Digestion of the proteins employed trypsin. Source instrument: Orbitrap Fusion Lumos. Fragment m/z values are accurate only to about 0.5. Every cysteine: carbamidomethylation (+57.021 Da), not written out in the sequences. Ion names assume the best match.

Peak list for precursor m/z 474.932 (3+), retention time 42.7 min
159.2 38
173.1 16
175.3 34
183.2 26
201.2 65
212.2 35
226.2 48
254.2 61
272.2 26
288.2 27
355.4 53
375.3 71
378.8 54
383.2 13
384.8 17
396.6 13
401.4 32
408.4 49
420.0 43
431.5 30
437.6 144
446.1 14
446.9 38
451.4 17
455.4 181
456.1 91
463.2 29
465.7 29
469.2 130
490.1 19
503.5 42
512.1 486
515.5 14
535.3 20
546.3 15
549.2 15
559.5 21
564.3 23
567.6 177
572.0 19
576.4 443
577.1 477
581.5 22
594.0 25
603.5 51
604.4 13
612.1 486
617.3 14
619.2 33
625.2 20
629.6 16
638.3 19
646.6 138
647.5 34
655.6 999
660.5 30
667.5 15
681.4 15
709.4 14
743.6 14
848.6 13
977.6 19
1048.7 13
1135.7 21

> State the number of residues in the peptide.
Peptide length = 12 residues.

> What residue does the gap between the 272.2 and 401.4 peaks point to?
The residue mass of glutamate (E) is 129.0, which matches the gap of 129.2.

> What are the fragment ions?
mz,ion
175.3,y1 +R
581.5,y4 +LHR
355.4,y5²⁺ +K
420.0,y6²⁺ +E
455.4,y7²⁺ +A
512.1,y8²⁺ +L
576.4,y9²⁺ +E
612.1,y10²⁺ +A
408.4,y10³⁺
655.6,y11²⁺ +S
437.6,y11³⁺
201.2,b2 +(ac)-AS
272.2,b3 +A
401.4,b4 +E
564.3,y4-NH3
567.6,y9-H2O²⁺
646.6,y11-H2O²⁺
183.2,b2-H2O
254.2,b3-H2O

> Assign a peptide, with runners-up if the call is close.
1) (ac)-ASAELAEKLHRR (prob. 0.99)